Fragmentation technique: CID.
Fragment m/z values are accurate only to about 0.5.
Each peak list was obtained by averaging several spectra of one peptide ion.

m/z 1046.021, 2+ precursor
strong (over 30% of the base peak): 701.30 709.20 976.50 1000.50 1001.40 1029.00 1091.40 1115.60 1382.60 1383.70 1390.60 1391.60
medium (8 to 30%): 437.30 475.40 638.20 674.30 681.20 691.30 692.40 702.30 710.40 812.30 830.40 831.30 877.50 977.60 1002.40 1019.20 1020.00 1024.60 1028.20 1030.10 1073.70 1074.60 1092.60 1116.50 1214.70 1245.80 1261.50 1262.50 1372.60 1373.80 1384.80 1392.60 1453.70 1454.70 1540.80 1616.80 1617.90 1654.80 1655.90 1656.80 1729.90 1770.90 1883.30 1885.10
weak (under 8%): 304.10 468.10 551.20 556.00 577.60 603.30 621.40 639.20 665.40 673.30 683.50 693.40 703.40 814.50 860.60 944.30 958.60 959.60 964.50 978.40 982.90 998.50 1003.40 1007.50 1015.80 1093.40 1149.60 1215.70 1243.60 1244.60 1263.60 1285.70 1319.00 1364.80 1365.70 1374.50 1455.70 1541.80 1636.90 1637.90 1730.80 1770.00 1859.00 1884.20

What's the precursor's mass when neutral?
2090.027 Da, i.e. (m/z − 1.00728) × 2.

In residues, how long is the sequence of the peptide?
Residue count: 20.

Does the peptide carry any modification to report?
None to report.

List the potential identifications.
HALDNSAPAVDGIEPELQSK (prob. 0.99)

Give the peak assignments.
| m/z | ion |
|---|---|
| 475.40 | y4 |
| 701.30 | y6 |
| 830.40 | y7 |
| 1000.50 | y9 |
| 1115.60 | y10 |
| 1214.70 | y11 |
| 1285.70 | y12 |
| 1382.60 | y13 |
| 1453.70 | y14 |
| 1540.80 | y15 |
| 1654.80 | y16 |
| 1770.00 | y17 |
| 437.30 | b4 |
| 551.20 | b5 |
| 638.20 | b6 |
| 709.20 | b7 |
| 877.50 | b9 |
| 976.50 | b10 |
| 1091.40 | b11 |
| 1261.50 | b13 |
| 1390.60 | b14 |
| 1616.80 | b16 |
| 1729.90 | b17 |
| 812.30 | y7-H2O |
| 1364.80 | y13-H2O |
| 1365.70 | y13-NH3 |
| 1636.90 | y16-H2O |
| 304.10 | b3-H2O |
| 621.40 | b6-NH3 |
| 691.30 | b7-H2O |
| 958.60 | b10-H2O |
| 959.60 | b10-NH3 |
| 1243.60 | b13-H2O |
| 1372.60 | b14-H2O |
| 681.20 | a7 |
| 639.20 | b6 13C |
| 702.30 | y6 13C |
| 831.30 | y7 13C |
| 1001.40 | y9 13C |
| 1092.60 | b11 13C |
| 1116.50 | y10 13C |
| 1215.70 | y11 13C |
| 1262.50 | b13 13C |
| 1383.70 | y13 13C |
| 1391.60 | b14 13C |
| 1454.70 | y14 13C |
| 1541.80 | y15 13C |
| 1617.90 | b16 13C |
| 1637.90 | y16-H2O 13C |
| 1655.90 | y16 13C |
| 1730.80 | b17 13C |
| 1770.90 | y17 13C |

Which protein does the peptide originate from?
NADH-quinone oxidoreductase subunit G (nuoG, P33602), residues 463 to 482.

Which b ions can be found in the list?
b4, b5, b6, b7, b9, b10, b11, b13, b14, b16 and b17.

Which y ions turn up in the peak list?
y4, y6, y7, y9, y10, y11, y12, y13, y14, y15, y16 and y17.